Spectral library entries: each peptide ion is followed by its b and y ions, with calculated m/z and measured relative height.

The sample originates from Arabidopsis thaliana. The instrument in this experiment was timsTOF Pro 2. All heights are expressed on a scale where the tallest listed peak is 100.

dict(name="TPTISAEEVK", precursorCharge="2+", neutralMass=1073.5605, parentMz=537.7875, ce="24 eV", msms={876.467: (100.0, "y8"), 662.336: (94.1, "y6"), 575.304: (84.7, "y5"), 775.420: (73.5, "y7"), 829.394: (61.8, "b8"), 973.520: (47.1, "y9"), 375.224: (36.5, "y3"), 300.155: (35.9, "b3")})

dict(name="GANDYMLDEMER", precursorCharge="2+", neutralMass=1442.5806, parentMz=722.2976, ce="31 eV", msms={358.136: (100.0, "b4"), 564.245: (96.9, "y4"), 521.199: (83.8, "b5"), 652.240: (77.7, "b6"), 923.396: (72.3, "y7"), 679.272: (70.8, "y5"), 792.356: (60.0, "y6"), 765.324: (50.8, "b7"), 1086.459: (45.4, "y8"), 1201.486: (44.6, "y9")})

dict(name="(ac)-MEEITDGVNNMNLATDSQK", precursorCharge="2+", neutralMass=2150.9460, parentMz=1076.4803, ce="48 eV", msms={646.275: (100.0, "b5"), 1607.733: (47.2, "y15"), 818.324: (46.6, "b7"), 876.442: (42.1, "y8"), 432.144: (41.6, "b3"), 1007.483: (38.8, "y9"), 649.315: (37.6, "y6"), 1235.568: (35.4, "y11"), 545.228: (25.3, "b4"), 477.230: (16.9, "y4")})